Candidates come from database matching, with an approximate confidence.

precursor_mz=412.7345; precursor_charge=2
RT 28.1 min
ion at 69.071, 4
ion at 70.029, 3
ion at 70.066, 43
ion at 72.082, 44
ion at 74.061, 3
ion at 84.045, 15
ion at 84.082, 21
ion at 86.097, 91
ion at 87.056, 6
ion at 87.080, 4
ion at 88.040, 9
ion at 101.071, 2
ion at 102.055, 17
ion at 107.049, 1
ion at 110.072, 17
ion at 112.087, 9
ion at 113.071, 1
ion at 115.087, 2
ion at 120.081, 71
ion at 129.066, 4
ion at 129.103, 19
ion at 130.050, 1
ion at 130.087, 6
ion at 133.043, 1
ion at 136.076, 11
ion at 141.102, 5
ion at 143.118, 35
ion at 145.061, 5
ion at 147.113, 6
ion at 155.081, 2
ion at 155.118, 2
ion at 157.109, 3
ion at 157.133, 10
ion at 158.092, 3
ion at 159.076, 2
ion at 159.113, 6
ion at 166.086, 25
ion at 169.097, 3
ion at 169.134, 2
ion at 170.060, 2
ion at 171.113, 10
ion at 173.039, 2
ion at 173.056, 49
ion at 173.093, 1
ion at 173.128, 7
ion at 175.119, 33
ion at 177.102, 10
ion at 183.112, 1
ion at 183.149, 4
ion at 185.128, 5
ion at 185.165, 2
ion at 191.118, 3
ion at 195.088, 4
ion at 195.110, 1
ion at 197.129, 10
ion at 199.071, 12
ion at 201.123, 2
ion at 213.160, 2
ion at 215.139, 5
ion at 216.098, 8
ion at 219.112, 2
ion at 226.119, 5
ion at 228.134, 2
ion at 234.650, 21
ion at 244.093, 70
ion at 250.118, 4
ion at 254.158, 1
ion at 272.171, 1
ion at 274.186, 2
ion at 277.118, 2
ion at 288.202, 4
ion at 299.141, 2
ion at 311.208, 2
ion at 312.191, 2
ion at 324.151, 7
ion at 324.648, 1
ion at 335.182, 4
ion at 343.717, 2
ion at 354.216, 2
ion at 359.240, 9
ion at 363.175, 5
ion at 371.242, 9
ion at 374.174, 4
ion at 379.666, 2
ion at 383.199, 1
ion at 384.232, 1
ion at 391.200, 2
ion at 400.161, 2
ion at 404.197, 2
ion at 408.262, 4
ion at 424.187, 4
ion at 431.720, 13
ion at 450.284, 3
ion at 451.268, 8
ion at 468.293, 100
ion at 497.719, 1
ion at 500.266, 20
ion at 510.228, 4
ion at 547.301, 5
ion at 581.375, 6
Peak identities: 175.119 -> y1; 274.186 -> y2; 371.242 -> y3; 468.293 -> y4; 234.650 -> y4++; 581.375 -> y5; 173.056 -> b2; 244.093 -> b3; 157.109 -> y1-H2O; 158.092 -> y1-NH3; 354.216 -> y3-NH3; 450.284 -> y4-H2O; 451.268 -> y4-NH3; 88.040 -> a1; 145.061 -> a2; 216.098 -> a3; 101.071 -> int(GA-CO); 129.066 -> int(GA); 157.133 -> int(AI-CO); 169.134 -> int(PV-CO); 185.128 -> int(AI); 197.129 -> int(PV); 70.066 -> Imm-P; 72.082 -> Imm-V; 86.097 -> Imm-L/I; 112.087 -> Imm-R-NH3
Top hit: DGAIPPVR - 0.99
Monoisotopic mass: 823.4552 Da | Explained intensity: 53% | Bonds covered: 6 of 7 | Protein match: 3-oxoacyl-[acyl-carrier-protein] synthase 1 (Beta-ketoacyl-ACP synthase 1) (KAS 1) (fabF, Q0RJL7) | Residues: 339-346 | Protein's organism: Frankia alni

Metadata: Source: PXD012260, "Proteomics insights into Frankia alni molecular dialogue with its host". Taxon: Frankia alni ACN14a. The sample: strain: ACN14a. Cleaved with trypsin. The mass spectrometer was Q Exactive.